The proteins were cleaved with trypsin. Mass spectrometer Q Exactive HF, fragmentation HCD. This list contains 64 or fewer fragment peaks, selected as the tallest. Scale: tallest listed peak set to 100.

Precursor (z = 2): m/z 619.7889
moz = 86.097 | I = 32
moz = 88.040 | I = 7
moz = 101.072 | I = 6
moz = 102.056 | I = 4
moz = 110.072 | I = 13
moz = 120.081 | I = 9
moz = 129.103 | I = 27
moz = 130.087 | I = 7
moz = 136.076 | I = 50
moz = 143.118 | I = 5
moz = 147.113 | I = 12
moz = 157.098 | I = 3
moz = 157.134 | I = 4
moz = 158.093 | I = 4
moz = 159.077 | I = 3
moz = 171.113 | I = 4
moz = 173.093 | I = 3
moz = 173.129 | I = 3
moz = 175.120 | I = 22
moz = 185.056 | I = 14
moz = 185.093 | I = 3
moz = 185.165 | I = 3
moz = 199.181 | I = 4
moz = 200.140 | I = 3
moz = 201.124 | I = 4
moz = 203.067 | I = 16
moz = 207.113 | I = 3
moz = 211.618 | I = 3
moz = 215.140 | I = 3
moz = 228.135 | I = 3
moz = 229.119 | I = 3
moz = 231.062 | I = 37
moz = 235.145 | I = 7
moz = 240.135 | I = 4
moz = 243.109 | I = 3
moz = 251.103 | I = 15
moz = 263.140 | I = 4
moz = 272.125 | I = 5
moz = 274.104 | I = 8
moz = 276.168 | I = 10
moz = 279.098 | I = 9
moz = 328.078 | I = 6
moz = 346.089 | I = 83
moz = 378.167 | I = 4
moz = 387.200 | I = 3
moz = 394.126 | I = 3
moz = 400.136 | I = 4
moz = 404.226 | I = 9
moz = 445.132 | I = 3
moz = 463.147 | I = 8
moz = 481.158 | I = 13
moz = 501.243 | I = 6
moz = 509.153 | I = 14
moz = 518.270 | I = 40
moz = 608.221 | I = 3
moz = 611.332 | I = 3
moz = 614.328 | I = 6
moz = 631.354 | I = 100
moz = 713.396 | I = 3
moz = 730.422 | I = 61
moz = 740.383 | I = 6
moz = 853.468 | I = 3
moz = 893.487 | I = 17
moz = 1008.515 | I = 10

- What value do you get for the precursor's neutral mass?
  With 1.00728 as the proton mass, (m/z − 1.00728) × 2 = 1237.563 Da.

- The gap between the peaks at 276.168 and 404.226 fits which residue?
  Observed 128.058, residue mass 128.059, matched to glutamine (Q).

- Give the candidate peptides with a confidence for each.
  DDDYVLNQTR
Confidence: firm, 99%

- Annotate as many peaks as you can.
  175.120: y1
276.168: y2
404.226: y3
518.270: y4
631.354: y5
730.422: y6
893.487: y7
1008.515: y8
231.062: b2
346.089: b3
509.153: b4
608.221: b5
158.093: y1-NH3
387.200: y3-NH3
501.243: y4-NH3
614.328: y5-NH3
713.396: y6-NH3
328.078: b3-H2O
88.040: a1
203.067: a2
481.158: a4
200.140: int LN-CO
228.135: int LN
235.145: int YV-CO
243.109: int NQ
251.103: int DY-CO
263.140: int YV
279.098: int DY
378.167: int DYV
394.126: int DDY
86.097: immonium L/I
101.072: immonium Q
136.076: immonium Y